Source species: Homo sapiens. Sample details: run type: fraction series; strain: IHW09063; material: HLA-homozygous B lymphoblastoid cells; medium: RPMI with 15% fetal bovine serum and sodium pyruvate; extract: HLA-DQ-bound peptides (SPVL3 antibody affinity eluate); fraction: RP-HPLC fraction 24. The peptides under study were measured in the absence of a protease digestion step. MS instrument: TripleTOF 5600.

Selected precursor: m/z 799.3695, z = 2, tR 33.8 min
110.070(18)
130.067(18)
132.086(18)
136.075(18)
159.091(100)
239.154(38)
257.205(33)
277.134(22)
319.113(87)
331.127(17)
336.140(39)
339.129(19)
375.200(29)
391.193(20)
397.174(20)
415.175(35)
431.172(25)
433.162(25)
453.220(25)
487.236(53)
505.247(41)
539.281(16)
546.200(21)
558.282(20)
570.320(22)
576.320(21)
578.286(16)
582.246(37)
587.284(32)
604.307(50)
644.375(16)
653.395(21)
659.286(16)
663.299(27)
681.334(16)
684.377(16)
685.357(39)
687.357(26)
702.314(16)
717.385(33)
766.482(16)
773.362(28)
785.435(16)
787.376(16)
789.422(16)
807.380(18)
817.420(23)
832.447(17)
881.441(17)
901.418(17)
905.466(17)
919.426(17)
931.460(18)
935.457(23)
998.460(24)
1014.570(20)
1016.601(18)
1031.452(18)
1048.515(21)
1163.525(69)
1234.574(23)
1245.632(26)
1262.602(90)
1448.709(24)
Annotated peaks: 336.140 (y2 +WM), 391.193 (b3 +FDK), 505.247 (b4 +N), 604.307 (b5 +V), 717.385 (b6 +L), 832.447 (b7 +D), 919.426 (b8 +S), 1048.515 (b9 +E), 1163.525 (b10 +D), 582.246 (b10(2+)), 1262.602 (b11 +V), 1448.709 (b12 +W), 659.286 (y11-H2O(2+)), 487.236 (b4-H2O), 587.284 (b5-NH3), 901.418 (b8-H2O), 1031.452 (b9-NH3), 576.320 (a5), 159.091 (W immonium)
Best hit: FDKNVLDSEDVWM, probability 99%
Modifications: none; Calculated monoisotopic mass: 1596.7130 Da; Precursor error: +7.2 ppm; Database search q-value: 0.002; Source protein: Protein disulfide-isomerase A6 (PDIA6, Q15084); Position in protein: 170-182; Taxon: Homo sapiens; Precursor neutral mass: 1596.724 Da